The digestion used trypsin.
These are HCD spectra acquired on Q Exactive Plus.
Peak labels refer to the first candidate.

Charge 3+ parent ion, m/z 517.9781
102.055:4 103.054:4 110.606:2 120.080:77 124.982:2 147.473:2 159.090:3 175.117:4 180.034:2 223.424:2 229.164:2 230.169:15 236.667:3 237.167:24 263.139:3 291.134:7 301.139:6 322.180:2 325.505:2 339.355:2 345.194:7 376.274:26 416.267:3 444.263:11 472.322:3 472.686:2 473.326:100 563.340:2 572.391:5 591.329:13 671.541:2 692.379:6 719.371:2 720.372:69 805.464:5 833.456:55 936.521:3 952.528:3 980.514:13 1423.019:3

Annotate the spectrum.
376.274 is y(1), 473.326 is y(2), 237.167 is y(2)^2, 572.391 is y(3), 345.194 is b(1), 444.263 is b(2), 591.329 is b(3), 720.372 is b(4), 833.456 is b(5), 980.514 is b(6), 416.267 is a(2), 563.340 is a(3), 692.379 is a(4), 805.464 is a(5), 952.528 is a(6), 102.055 is immonium E, 120.080 is immonium F, 230.169 is intact tag

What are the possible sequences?
1. (+229.16)-DVFELFVPK(+229.16) (almost certain)

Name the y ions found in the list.
y1, y2 and y3.

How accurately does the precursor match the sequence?
The m/z calculates to 517.9777, so the error is +0.7 ppm.

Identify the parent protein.
3'-phosphoadenosine 5'-phosphosulfate synthase 2 (PAPSS2, A0A8V0ZJE4), residues 298 to 306.

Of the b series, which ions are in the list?
b1, b2, b3, b4, b5 and b6.